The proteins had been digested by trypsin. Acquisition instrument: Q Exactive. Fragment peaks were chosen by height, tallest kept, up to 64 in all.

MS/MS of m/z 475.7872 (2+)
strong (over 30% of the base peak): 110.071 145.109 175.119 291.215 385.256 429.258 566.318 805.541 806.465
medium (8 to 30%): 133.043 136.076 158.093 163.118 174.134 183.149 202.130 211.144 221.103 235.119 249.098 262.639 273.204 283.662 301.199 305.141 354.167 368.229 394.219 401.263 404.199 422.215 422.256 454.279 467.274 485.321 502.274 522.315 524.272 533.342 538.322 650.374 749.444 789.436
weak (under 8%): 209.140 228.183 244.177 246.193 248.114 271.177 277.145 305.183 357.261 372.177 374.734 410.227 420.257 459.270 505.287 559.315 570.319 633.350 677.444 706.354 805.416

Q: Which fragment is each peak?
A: 175.119 y1 +R; 385.256 y3 +PL; 522.315 y4 +H; 650.374 y5 +Q; 749.444 y6 +V; 202.130 b1 +[iTRAQ4plex]-G; 301.199 b2 +V; 429.258 b3 +Q; 566.318 b4 +H; 283.662 b4++; 158.093 y1-NH3; 271.177 y2-NH3; 368.229 y3-NH3; 505.287 y4-NH3; 633.350 y5-NH3; 174.134 a1; 273.204 a2; 401.263 a3; 538.322 a4; 467.274 prec-NH3++; 183.149 PL-CO internal; 211.144 PL internal; 235.119 HP internal; 110.071 immonium H; 145.109 tag ion

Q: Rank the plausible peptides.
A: [iTRAQ4plex]-GVQHPLR
Match confidence: 99%

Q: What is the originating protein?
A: Vacuolar protein sorting-associated protein 35 (Vps35, Q9EQH3), residues 139 to 145.